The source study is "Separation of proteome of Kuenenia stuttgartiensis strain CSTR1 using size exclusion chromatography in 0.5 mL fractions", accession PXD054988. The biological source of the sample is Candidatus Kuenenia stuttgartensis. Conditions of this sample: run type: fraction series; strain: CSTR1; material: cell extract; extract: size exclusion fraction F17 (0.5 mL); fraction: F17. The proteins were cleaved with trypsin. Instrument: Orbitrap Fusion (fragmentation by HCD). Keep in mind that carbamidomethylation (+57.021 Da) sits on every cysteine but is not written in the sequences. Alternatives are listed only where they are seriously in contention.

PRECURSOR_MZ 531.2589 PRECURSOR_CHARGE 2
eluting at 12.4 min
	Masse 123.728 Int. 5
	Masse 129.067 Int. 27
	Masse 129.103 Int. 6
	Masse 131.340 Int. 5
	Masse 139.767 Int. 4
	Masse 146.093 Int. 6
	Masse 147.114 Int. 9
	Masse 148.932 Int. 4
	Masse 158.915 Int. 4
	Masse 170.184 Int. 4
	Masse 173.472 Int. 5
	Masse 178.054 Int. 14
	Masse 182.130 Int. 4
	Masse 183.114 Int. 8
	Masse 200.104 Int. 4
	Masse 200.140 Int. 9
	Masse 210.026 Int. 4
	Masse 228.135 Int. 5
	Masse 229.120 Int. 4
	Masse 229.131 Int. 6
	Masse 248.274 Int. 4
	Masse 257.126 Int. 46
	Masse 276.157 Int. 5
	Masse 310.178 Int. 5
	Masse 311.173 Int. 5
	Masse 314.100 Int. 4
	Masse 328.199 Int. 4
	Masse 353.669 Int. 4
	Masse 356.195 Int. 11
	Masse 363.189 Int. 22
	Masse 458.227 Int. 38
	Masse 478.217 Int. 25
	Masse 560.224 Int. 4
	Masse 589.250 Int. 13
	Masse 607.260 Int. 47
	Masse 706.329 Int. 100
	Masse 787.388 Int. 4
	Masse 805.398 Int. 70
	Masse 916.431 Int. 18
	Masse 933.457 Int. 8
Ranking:
  GAQVVEDSEK [0.99]
Mods: none | Molecular formula: C43H72N12O19 | Error: -0.4 ppm | Explained intensity: 85% | Measured neutral mass: 1060.503 Da
Peak labels:
	Masse 123.728 Int. 5 "unknown"
	Masse 129.067 Int. 27 "b2"
	Masse 129.103 Int. 6 "y1-H2O"
	Masse 131.340 Int. 5 "unknown"
	Masse 139.767 Int. 4 "unknown"
	Masse 146.093 Int. 6 "unknown"
	Masse 147.114 Int. 9 "y1"
	Masse 148.932 Int. 4 "unknown"
	Masse 158.915 Int. 4 "unknown"
	Masse 170.184 Int. 4 "unknown"
	Masse 173.472 Int. 5 "unknown"
	Masse 178.054 Int. 14 "unknown"
	Masse 182.130 Int. 4 "unknown"
	Masse 183.114 Int. 8 "unknown"
	Masse 200.104 Int. 4 "internal-AQ"
	Masse 200.140 Int. 9 "internal-QV-CO"
	Masse 210.026 Int. 4 "unknown"
	Masse 228.135 Int. 5 "internal-QV"
	Masse 229.120 Int. 4 "internal-VE"
	Masse 229.131 Int. 6 "a3"
	Masse 248.274 Int. 4 "unknown"
	Masse 257.126 Int. 46 "b3"
	Masse 276.157 Int. 5 "y2"
	Masse 310.178 Int. 5 "unknown"
	Masse 311.173 Int. 5 "unknown"
	Masse 314.100 Int. 4 "unknown"
	Masse 328.199 Int. 4 "a4"
	Masse 353.669 Int. 4 "y6^2"
	Masse 356.195 Int. 11 "b4"
	Masse 363.189 Int. 22 "y3"
	Masse 458.227 Int. 38 "y8-H2O^2"
	Masse 478.217 Int. 25 "y4"
	Masse 560.224 Int. 4 "unknown"
	Masse 589.250 Int. 13 "y5-H2O"
	Masse 607.260 Int. 47 "y5"
	Masse 706.329 Int. 100 "y6"
	Masse 787.388 Int. 4 "y7-H2O"
	Masse 805.398 Int. 70 "y7"
	Masse 916.431 Int. 18 "y8-NH3"
	Masse 933.457 Int. 8 "y8"